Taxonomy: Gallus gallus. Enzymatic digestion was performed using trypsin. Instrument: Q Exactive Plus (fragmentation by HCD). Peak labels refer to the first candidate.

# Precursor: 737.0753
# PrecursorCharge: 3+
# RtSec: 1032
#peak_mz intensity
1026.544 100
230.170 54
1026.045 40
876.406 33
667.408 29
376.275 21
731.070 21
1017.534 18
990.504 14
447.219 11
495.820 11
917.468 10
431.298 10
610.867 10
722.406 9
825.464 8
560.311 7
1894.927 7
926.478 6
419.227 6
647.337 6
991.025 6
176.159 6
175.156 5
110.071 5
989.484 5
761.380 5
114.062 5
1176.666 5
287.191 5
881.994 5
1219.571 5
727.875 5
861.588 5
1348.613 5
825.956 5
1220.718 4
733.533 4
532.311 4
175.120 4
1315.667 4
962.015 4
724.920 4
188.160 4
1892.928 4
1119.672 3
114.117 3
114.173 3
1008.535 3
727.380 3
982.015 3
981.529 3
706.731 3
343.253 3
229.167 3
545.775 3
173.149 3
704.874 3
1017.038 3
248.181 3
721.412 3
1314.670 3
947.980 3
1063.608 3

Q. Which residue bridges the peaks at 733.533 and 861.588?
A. Gap: 128.055 | Match: glutamine (Q) | Residue mass: 128.059

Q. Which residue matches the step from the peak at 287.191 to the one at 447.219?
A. Subtraction gives 160.028, which matches the residue mass of cysteine (C) with carbamidomethylation (160.031).

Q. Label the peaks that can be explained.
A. y1 +K(tmt) 376.28, y2 +K(tmt) 733.53, y3 +Q 861.59, y3^2+ 431.30, y4^2+ +E 495.82, y5 +E 1119.67, y6 +T 1220.72, y6^2+ 610.87, y7^2+ +L 667.41, y8^2+ +D 724.92, y10^2+ +SN 825.46, y11^2+ +L 881.99, y12^2+ +C(cam) 962.02, b1 +(tmt)-G 287.19, b2 +C(cam) 447.22, b3 +L 560.31, b4 +S 647.34, b5 +N 761.38, b6 +D 876.41, b7 +L 989.48, b9 +TE 1219.57, b10 +E 1348.61, b12^2+ +QK(tmt) 917.47, a2 419.23, a3 532.31, parent-18^3+ 731.07, whole tag 230.17

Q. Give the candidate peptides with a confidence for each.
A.
* (tmt)-GC(cam)LSNDLTEEQK(tmt)K(tmt) (prob. 0.99)